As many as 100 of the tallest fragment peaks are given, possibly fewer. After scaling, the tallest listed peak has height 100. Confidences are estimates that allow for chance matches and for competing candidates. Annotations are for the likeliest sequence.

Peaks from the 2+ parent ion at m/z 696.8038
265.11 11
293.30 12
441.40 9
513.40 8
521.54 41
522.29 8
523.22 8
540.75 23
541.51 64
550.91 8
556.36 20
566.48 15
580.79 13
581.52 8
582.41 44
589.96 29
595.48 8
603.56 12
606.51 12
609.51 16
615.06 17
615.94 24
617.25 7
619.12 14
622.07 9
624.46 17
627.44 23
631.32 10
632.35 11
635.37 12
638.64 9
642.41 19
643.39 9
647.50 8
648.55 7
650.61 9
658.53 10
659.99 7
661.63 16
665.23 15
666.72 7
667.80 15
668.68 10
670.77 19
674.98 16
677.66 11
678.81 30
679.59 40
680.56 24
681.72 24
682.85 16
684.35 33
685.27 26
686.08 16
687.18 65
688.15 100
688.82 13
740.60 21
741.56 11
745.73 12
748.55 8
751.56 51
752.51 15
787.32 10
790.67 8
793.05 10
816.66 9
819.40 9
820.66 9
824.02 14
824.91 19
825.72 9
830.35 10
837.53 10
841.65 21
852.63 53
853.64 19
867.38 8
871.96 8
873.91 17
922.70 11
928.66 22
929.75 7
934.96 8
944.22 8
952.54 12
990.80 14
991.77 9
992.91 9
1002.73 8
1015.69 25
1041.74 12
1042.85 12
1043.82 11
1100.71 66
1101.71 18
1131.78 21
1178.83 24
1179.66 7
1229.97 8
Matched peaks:
- 293.30: b(2)
- 441.40: y(3)
- 513.40: y(9)-H2O(2+)
- 550.91: y(10)(2+)
- 556.36: y(4)
- 627.44: y(5)
- 635.37: b(6)-H2O
- 688.15: p-H2O(2+)
- 740.60: y(6)
- 741.56: y(6) iso1
- 837.53: b(8)
- 841.65: y(7)
- 928.66: y(8)
- 929.75: y(8) iso1
- 952.54: b(9)
- 1100.71: y(10)
- 1101.71: y(10) iso1
Top candidate: YEGDSTLADFM(+15.99)K, near certain
Monoisotopic mass: 1391.5915 Da | Backbone bonds with an ion: 7 of 11 | Precursor neutral mass: 1391.593 Da

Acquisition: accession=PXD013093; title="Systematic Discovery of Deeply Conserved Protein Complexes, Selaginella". Source organism: Selaginella moellendorffii. The sample: run type: fraction series; material: green tissue; extract: native protein extract, size exclusion chromatography; fraction: SEC fraction 05. Digestion protease: trypsin. Measurements were performed with Orbitrap Fusion Lumos as the instrument. The fragment scans are low resolution (about ±0.5 m/z).